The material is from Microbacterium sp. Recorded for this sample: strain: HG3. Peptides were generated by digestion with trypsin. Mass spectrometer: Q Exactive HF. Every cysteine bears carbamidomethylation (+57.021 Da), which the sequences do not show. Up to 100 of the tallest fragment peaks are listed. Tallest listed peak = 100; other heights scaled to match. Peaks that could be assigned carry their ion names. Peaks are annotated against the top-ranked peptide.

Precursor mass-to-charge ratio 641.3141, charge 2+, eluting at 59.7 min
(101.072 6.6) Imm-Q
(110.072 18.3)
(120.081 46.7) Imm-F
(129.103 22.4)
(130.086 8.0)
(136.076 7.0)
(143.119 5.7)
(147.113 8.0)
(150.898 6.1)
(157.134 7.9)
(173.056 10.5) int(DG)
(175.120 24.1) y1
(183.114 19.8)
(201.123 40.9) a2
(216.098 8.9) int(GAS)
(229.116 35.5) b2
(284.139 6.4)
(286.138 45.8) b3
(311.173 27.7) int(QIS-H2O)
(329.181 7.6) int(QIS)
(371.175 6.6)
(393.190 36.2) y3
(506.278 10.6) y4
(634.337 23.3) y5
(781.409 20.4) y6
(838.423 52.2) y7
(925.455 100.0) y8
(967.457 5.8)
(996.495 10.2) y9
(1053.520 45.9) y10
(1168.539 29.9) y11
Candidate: LDGASGFQISMR
Assignment confidence: fairly high, 90%
Other contenders: IDGASGFQTMVR [very low, 5%]
Different peptides fit this precursor.
Modifications: none
Chemical formula: C54H88N16O18S
Theoretical neutral mass: 1280.6183 Da
Precursor mass error: -3.6 ppm
Share of listed intensity explained: 83%
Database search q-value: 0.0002
Measured neutral mass: 1280.614 Da
Residues whose order the peaks leave open: S10-M11